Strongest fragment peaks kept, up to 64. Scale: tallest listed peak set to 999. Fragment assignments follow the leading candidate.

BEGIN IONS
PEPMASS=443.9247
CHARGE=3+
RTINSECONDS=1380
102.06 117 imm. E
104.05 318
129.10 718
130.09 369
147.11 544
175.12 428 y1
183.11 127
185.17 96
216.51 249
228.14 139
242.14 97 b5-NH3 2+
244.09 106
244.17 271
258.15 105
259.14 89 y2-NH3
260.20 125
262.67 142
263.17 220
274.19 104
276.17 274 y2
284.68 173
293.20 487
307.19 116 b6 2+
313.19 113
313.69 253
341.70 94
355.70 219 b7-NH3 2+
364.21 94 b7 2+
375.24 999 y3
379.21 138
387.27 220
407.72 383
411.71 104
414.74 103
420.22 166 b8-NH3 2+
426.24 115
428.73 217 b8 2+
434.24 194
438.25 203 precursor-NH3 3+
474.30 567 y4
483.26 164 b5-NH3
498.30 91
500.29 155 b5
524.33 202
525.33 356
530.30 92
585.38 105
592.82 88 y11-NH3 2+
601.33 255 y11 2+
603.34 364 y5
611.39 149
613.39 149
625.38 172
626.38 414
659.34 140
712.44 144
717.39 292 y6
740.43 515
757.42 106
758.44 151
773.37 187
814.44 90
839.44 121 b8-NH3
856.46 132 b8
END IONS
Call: KGRSAINEVVTR, 99%
Modified residues: none
Formula: C55H100N20O18
Calculated monoisotopic mass: 1328.7524 Da
Precursor error: -0.1 ppm
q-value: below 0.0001
Precursor neutral mass: 1328.752 Da
Order taken from the database: G2-A5

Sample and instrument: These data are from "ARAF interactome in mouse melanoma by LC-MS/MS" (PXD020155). This one is from Mus musculus. Sample conditions: strain: NRAS-mutated mouse melanoma cells; material: cultured melanoma cells; medium: HAM F-12 with 10% fetal bovine serum; extract: anti-ARAF immunoprecipitation, on-bead tryptic digest. Digest: trypsin. These are HCD spectra acquired on Q Exactive HF-X.